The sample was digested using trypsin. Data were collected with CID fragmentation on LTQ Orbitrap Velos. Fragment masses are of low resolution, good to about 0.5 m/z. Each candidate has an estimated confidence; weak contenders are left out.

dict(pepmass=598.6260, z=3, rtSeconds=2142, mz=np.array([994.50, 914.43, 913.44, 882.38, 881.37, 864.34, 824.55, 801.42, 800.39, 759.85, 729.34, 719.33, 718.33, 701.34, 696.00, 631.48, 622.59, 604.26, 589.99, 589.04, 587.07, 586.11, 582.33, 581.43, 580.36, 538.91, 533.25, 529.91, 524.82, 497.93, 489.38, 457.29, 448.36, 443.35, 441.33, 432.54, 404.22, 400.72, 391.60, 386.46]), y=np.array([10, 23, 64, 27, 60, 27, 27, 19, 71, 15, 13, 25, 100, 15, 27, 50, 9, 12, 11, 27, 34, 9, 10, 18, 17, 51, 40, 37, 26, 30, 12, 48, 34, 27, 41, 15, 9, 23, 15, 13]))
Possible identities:
* TGERGDIALYNAEQEK | 99%
PTMs: none
Share of listed intensity explained: 79%
Observed mass: 1792.856 Da
Order taken from the database: T1-I7
What each peak is:
| m/z | ion |
|---|---|
| 404.22 | y3 |
| 533.25 | y4 |
| 604.26 | y5 |
| 718.33 | y6 |
| 881.37 | y7 |
| 441.33 | y7^2 |
| 994.50 | y8 |
| 497.93 | y8^2 |
| 729.34 | b7 |
| 800.39 | b8 |
| 400.72 | b8^2 |
| 913.44 | b9 |
| 457.29 | b9^2 |
| 538.91 | b10^2 |
| 631.48 | b12^2 |
| 696.00 | b13^2 |
| 759.85 | b14^2 |
| 824.55 | b15^2 |
| 864.34 | y7-17 |
| 448.36 | b9-18^2 |
| 529.91 | b10-18^2 |
| 701.34 | y6-17 or a7 |
| 719.33 | y6 M+1 |
| 801.42 | b8 M+1 |
| 882.38 | y7 M+1 |
| 914.43 | b9 M+1 |